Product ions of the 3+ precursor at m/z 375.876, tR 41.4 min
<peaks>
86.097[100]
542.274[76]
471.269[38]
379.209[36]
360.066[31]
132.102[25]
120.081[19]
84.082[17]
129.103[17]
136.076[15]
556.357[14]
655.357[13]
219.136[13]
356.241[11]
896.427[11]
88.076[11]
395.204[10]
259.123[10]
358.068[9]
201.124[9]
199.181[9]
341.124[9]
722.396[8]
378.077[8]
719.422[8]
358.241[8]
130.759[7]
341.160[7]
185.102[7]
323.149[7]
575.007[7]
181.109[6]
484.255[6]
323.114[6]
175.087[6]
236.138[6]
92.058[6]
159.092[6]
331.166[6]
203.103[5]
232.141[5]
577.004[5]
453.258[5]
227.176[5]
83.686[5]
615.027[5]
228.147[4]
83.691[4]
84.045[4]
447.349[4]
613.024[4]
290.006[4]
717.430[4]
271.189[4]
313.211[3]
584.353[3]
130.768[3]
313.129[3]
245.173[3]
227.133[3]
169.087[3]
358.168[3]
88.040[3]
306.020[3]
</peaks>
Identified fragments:
- y3, 379.209
- y4, 542.274
- y5, 655.357
- b2, 228.147
- b3, 356.241
- b4, 471.269
- b4++, 236.138
- b5, 584.353
- b4-H2O, 453.258
- b4-H2O++, 227.133
- a5, 556.357
- immonium K-NH3, 84.082
- immonium L/I, 86.097
- immonium D, 88.040
- immonium F, 120.081
- immonium Y, 136.076
Best candidate: RAKDIYGRF
Match confidence: near certain, 99%
PTMs: none | Formula: C51H80N16O13 | Calculated monoisotopic mass: 1124.6091 Da | Explained intensity: 51% | Backbone bonds with an ion: 5 of 8 | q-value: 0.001 | Observed mass: 1124.606 Da | Residues the ladder does not order: R1-A2, G7-F9

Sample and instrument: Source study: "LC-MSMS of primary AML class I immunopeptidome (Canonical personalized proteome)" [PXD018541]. Organism of origin: Homo sapiens. Experimental condition: material: leukemic blasts; clinical group: acute myeloid leukemia; extract: MHC class I peptides. Which protease was used? None; the peptides were measured undigested. Source instrument: Q Exactive HF.